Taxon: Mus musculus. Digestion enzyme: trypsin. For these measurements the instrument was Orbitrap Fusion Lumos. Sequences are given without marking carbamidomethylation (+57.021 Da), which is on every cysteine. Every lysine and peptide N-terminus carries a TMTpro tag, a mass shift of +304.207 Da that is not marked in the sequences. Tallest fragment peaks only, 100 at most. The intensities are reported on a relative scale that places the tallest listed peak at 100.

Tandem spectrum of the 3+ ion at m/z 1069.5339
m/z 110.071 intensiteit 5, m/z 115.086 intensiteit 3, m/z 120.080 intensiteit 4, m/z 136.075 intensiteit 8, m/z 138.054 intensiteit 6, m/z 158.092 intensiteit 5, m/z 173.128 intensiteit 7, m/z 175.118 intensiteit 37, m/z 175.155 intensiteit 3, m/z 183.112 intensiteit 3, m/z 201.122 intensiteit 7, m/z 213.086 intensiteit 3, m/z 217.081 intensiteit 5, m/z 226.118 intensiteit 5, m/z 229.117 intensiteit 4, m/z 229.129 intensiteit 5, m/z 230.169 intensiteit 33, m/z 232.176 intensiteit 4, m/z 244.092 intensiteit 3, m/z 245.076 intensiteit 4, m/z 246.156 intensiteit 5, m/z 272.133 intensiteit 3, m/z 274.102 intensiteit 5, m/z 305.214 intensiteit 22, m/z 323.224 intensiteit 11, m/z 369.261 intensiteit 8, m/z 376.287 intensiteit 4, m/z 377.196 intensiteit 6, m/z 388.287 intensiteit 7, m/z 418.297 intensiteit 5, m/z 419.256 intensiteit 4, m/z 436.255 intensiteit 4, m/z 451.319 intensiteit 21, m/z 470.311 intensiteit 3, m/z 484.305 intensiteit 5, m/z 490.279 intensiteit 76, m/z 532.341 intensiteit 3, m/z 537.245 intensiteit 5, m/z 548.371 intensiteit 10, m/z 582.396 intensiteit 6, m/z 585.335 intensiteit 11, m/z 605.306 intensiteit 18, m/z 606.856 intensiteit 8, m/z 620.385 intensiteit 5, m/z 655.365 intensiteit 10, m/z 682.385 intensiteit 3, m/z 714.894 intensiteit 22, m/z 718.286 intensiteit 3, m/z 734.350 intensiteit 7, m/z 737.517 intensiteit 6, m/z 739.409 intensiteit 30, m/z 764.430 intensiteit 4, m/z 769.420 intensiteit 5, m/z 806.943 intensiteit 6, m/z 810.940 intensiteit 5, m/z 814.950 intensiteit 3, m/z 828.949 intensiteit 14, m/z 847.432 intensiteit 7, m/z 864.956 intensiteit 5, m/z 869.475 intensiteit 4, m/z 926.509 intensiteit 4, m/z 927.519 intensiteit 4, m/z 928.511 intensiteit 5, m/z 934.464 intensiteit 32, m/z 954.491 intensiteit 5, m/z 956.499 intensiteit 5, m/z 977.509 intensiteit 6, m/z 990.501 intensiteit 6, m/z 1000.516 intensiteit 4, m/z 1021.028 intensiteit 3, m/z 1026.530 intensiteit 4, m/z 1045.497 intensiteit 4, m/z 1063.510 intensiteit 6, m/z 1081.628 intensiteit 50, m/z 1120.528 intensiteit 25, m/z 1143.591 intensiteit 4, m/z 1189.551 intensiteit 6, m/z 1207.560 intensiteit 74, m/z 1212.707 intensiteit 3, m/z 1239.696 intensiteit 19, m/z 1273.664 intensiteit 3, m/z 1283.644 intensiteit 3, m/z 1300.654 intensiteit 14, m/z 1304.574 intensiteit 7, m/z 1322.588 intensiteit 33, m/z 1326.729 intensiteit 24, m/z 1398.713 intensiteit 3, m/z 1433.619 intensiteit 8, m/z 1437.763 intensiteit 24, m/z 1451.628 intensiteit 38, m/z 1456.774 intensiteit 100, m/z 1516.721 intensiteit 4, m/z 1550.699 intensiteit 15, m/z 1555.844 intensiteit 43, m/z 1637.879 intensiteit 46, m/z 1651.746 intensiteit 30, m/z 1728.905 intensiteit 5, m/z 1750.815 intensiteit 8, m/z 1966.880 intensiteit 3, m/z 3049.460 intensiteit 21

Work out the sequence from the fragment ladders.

The precursor is at m/z 1069.5339, its charge is 3+, and its neutral mass is 3205.580 Da.

y ladder from the C-terminus, baseline water + proton = 19.018:
y1 175.118: +156.100 = R
y2 246.156: +71.038 = A
y3 377.196: +131.040 = M
y4 490.279: +113.083 = L/I
y5 605.306: +115.027 = D
y6 734.350: +129.044 = E
y7 847.432: +113.082 = L/I
y8 934.464: +87.032 = S
y9 1063.510: +129.046 = E
y10 1120.528: +57.018 = G
y11 1207.560: +87.032 = S
y12 1322.588: +115.028 = D
y13 1451.628: +129.040 = E
y14 1550.699: +99.071 = V
y15 1651.746: +101.047 = T
y16 1750.815: +99.069 = V
y18 1966.880: +216.065 = possibly D + T, or E + S (order not shown)
Subtracting the last y ion from MH+: 1239.71 = an unread stretch

b ions: N-terminus first, starting mass one proton (1.007):
b1 737.517: +736.510 = K(+304.21) with the terminal +304.21
b 1456.774: +719.257 = an unread stretch
b 1555.844: +99.070 = V

From b 737.517, y 1966.880 and the neutral mass: 503.20 = an unread stretch

Result: K(503.20 Da)(216.065 Da)VTVEDSGESLEDLMAR, incomplete where a mass is shown. Leu and Ile weigh the same, so both are written L.

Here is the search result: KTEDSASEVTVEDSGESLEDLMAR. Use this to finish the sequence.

TEDSA accounts for the 503.20 gap (calc. 503.186).
SE accounts for the 216.065 gap (calc. 216.075).
Whole peptide: calculated 3205.579 Da, measured 3205.580.

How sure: very strong
Ions assigned: 175.118 y1 | 246.156 y2 | 377.196 y3 | 490.279 y4 | 605.306 y5 | 734.350 y6 | 847.432 y7 | 934.464 y8 | 1063.510 y9 | 1120.528 y10 | 1207.560 y11 | 1322.588 y12 | 1451.628 y13 | 1550.699 y14 | 1651.746 y15 | 1750.815 y16 | 1966.880 y18 | 737.517 b1 | 369.261 b1^2 | 484.305 b3^2 | 585.335 b5^2 | 1456.774 b8 | 1555.844 b9 | 828.949 b10^2 | 1000.516 b13^2 | 158.092 y1-NH3 | 229.129 y2-NH3 | 1045.497 y9-H2O | 1189.551 y11-H2O | 1304.574 y12-H2O | 1433.619 y13-H2O | 655.365 b7-H2O^2 | 769.420 b9-H2O^2 | 869.475 b11-H2O^2 | 173.128 int(VT-CO) | 183.112 int(VT-H2O) | 201.122 int(VT) | 217.081 int(SE) | 229.117 int(EV) | 245.076 int(ED) | 274.102 int(DSA) | 305.214 whole tag